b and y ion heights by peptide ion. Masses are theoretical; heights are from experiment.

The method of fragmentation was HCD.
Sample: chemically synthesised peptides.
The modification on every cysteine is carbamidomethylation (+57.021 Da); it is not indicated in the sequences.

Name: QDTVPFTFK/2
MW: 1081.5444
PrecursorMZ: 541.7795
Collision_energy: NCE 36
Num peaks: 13
147.113 20 y1
244.093 8 b2
294.181 24 y2
320.179 8 y5²⁺
345.140 6 b3
395.229 33 y3
444.209 1 b4
542.297 14 y4
639.350 100 y5
738.419 6 y6
839.466 6 y7
936.446 1 b8
954.493 4 y8

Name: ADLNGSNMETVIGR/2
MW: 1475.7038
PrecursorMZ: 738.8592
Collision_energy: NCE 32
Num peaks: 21
175.119 11 y1
187.071 12 b2
232.140 60 y2
300.155 11 b3
345.224 41 y3
414.198 4 b4
444.293 21 y4
471.220 4 b5
545.341 47 y5
558.252 3 b6
589.285 1 y11²⁺
645.827 2 y12²⁺
672.295 1 b7
674.383 51 y6
803.335 1 b8
805.424 41 y7
919.467 54 y8
1006.499 42 y9
1063.520 100 y10
1177.563 56 y11
1290.647 5 y12

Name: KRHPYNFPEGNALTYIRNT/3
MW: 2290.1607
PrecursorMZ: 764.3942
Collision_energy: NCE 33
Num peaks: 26
120.066 29 y1
285.203 29 b2
341.693 11 b5²⁺
390.210 43 y3
398.714 26 b6²⁺
422.262 26 b3
472.248 30 b7²⁺
503.294 25 y4
520.775 6 b8²⁺
585.296 9 b9²⁺
613.807 12 b10²⁺
666.357 59 y5
670.828 12 b11²⁺
674.846 8 y12²⁺
682.378 15 b5
706.347 19 b12²⁺
767.405 100 y6
796.421 43 b6
805.402 7 y14²⁺
880.489 48 y7
943.490 22 b7
951.526 25 y8
1065.569 8 y9
1122.590 32 y10
1251.633 12 y11
1348.686 12 y12

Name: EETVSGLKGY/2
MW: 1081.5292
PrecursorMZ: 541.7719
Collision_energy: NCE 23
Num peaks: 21
182.081 6 y1
239.103 11 y2
259.092 14 b2
360.140 7 b3
362.205 2 y7²⁺
367.198 13 y3
412.729 5 y8²⁺
451.235 1 b9²⁺
459.209 3 b4
477.251 1 y9²⁺
480.282 3 y4
537.303 31 y5
546.241 2 b5
603.262 1 b6
624.335 100 y6
716.346 2 b7
723.404 17 y7
824.451 29 y8
844.441 2 b8
901.463 2 b9
953.494 1 y9

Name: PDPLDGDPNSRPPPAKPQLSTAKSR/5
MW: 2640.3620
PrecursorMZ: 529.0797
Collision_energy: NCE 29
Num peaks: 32
175.119 5 y1
213.087 65 b2
262.151 4 y2
281.669 2 y5²⁺
310.140 5 b3
329.858 19 y9³⁺
381.727 3 y7²⁺
390.246 6 y3
423.224 9 b4
445.756 4 y8²⁺
460.937 2 y13³⁺
461.283 5 y4
493.288 6 y14³⁺
494.283 61 y9²⁺
538.251 9 b5
558.330 3 y10²⁺
562.331 6 y5
574.332 5 y16³⁺
595.272 14 b6
612.346 16 y17³⁺
642.375 7 y12²⁺
644.697 100 y18³⁺
649.363 10 y6
683.040 6 y19³⁺
702.047 31 y20³⁺
710.299 19 b7
739.428 5 y14²⁺
740.389 65 y21³⁺
762.447 6 y7
763.865 4 b15²⁺
778.084 19 y22³⁺
987.558 5 y9

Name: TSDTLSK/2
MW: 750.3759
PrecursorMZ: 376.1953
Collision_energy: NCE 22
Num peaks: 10
147.113 11 y1
189.087 35 b2
234.145 15 y2
304.114 4 b3
325.671 5 y6²⁺
347.229 6 y3
405.162 1 b4
448.277 19 y4
563.304 100 y5
650.336 97 y6

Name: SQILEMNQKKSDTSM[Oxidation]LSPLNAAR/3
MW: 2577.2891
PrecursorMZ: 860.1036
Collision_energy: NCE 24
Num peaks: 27
175.119 22 y1
216.098 96 b2
246.156 9 y2
329.182 96 b3
442.266 33 b4
571.309 31 b5
641.373 100 y6
701.853 47 b12²⁺
702.349 44 b6
728.405 94 y7
752.377 14 b13²⁺
753.883 27 y14²⁺
817.930 21 y15²⁺
841.489 35 y8
869.411 16 b15²⁺
881.959 16 y16²⁺
925.953 33 b16²⁺
938.981 39 y17²⁺
944.451 11 b8
969.469 50 b17²⁺
988.524 20 y9
1004.501 62 y18²⁺
1069.022 77 y19²⁺
1075.556 13 y10
1125.564 88 y20²⁺
1176.604 22 y11
1182.107 48 y21²⁺

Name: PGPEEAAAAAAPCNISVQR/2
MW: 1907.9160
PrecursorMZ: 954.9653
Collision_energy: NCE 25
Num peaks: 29
155.081 1 b2
175.119 4 y1
303.178 3 y2
381.177 12 b4
402.246 2 y3
489.278 8 y4
510.219 15 b5
581.257 14 b6
602.362 1 y5
652.294 23 b7
716.405 2 y6
723.331 33 b8
794.368 33 b9
865.405 36 b10
877.928 15 y17²⁺
906.439 3 y18²⁺
936.442 58 b11
973.488 100 y8
1044.526 51 y9
1115.563 48 y10
1186.600 43 y11
1193.526 1 b13
1257.637 35 y12
1328.674 24 y13
1399.711 16 y14
1420.653 5 b15
1528.754 7 y15
1606.753 3 b17
1734.812 3 b18

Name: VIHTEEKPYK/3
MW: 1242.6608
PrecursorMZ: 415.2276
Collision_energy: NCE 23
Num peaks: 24
147.113 2 y1
204.118 1 y3²⁺
213.160 11 b2
268.166 1 y4²⁺
290.658 1 b5²⁺
310.176 1 y2
332.687 9 y5²⁺
350.219 4 b3
397.208 1 y6²⁺
407.229 10 y3
419.227 2 b7²⁺
447.732 8 y7²⁺
451.266 1 b4
467.753 1 b8²⁺
516.261 100 y8²⁺
535.324 1 y4
549.285 2 b9²⁺
572.803 22 y9²⁺
580.309 5 b5
664.366 1 y5
709.352 3 b6
793.409 1 y6
837.446 1 b7
894.457 3 y7

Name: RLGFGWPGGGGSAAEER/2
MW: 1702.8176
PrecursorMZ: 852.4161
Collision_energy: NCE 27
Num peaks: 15
175.119 67 y1
304.162 100 y2
417.191 14 y9²⁺
474.282 8 b4
531.304 12 b5
700.839 8 b15²⁺
717.383 54 b6
987.449 42 y11
1200.591 16 b13
1230.550 8 y13
1271.628 13 b14
1400.671 96 b15
1434.640 10 y15
1529.713 50 b16
1547.724 19 y16

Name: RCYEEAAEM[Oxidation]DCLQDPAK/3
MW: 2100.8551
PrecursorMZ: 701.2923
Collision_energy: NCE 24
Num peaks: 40
147.113 14 y1
218.150 5 y2
305.126 2 b4²⁺
315.203 78 y3
317.139 3 b2
369.647 8 b5²⁺
405.166 24 b6²⁺
416.205 7 y7²⁺
430.230 59 y4
440.685 25 b7²⁺
473.719 6 y8²⁺
480.202 7 b3
505.206 15 b8²⁺
547.236 47 y9²⁺
558.288 45 y5
578.724 12 b9²⁺
609.245 19 b4
611.758 18 y10²⁺
636.237 14 b10²⁺
647.276 16 y11²⁺
671.372 42 y6
682.795 9 y12²⁺
716.252 16 b11²⁺
738.288 54 b5
772.794 9 b12²⁺
809.325 95 b6
831.403 35 y7
836.824 10 b13²⁺
880.362 100 b7
894.337 13 b14²⁺
946.430 69 y8
978.382 4 b16²⁺
1009.404 59 b8
1093.465 45 y9
1156.440 9 b9
1222.508 21 y10
1271.467 7 b10
1293.545 4 y11
1431.497 4 b11
1544.581 3 b12

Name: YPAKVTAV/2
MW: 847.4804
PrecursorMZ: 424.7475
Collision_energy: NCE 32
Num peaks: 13
118.086 28 y1
189.123 13 y2
261.123 7 b2
290.171 2 y3
332.160 3 b3
343.216 100 y7²⁺
389.239 2 y4
460.255 3 b4
517.334 13 y5
559.324 3 b5
588.372 32 y6
685.424 28 y7
731.409 6 b7

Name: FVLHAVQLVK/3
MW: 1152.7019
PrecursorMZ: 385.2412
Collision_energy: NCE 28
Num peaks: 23
147.113 22 y1
180.136 1 y3²⁺
246.181 10 y2
247.144 8 b2
249.147 5 b4²⁺
284.666 2 b5²⁺
293.700 1 y5²⁺
329.218 1 y6²⁺
334.200 1 b6²⁺
359.265 7 y3
360.228 1 b3
397.748 100 y7²⁺
454.290 42 y8²⁺
487.324 8 y4
497.287 4 b4
503.824 23 y9²⁺
568.324 6 b5
586.392 12 y5
657.429 41 y6
667.393 4 b6
794.488 12 y7
907.572 1 y8
908.535 1 b8

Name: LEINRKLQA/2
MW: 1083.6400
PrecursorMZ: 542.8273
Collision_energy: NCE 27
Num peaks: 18
218.114 42 y2
243.134 86 b2
331.198 14 y3
356.218 5 b3
365.222 6 y6²⁺
377.732 4 b6²⁺
421.764 100 y7²⁺
434.274 19 b7²⁺
459.293 8 y4
486.285 56 y8²⁺
498.303 84 b8²⁺
615.394 9 y5
626.362 12 b5
729.437 46 y6
754.457 47 b6
842.521 80 y7
867.541 78 b7
971.563 15 y8